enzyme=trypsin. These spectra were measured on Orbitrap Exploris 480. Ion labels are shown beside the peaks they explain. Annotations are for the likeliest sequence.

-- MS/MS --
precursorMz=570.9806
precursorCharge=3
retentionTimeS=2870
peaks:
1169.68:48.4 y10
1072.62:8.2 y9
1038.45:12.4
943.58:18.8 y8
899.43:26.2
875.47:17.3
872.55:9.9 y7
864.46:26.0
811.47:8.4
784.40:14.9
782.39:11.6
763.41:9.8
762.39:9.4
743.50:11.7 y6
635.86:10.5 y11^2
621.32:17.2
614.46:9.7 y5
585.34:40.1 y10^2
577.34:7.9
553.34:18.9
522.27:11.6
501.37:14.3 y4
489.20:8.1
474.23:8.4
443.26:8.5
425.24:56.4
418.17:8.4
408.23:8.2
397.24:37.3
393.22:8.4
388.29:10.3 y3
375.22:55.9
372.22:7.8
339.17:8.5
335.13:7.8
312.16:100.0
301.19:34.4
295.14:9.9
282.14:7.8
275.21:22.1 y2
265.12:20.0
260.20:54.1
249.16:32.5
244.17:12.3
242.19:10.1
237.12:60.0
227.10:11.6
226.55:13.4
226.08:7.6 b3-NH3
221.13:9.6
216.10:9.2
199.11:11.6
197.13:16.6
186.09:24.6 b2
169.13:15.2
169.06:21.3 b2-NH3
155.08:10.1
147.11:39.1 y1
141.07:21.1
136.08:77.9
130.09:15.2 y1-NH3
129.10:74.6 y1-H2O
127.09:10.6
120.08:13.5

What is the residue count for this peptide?
It has 16 residues.

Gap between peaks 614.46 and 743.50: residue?
A residue mass of 129.04, that of glutamate (E), matches the observed gap of 129.04.

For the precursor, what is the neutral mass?
Evaluating 3 × (m/z − 1.00728) gives 1709.920 Da.

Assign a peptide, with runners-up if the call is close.
ANGPTTPEAEEILIKK
Confidence in the match: 99%

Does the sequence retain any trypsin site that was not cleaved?
1 (after K15).

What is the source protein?
Glutamate dehydrogenase (Ferpe_1357, H9UD41), residues 326 to 341.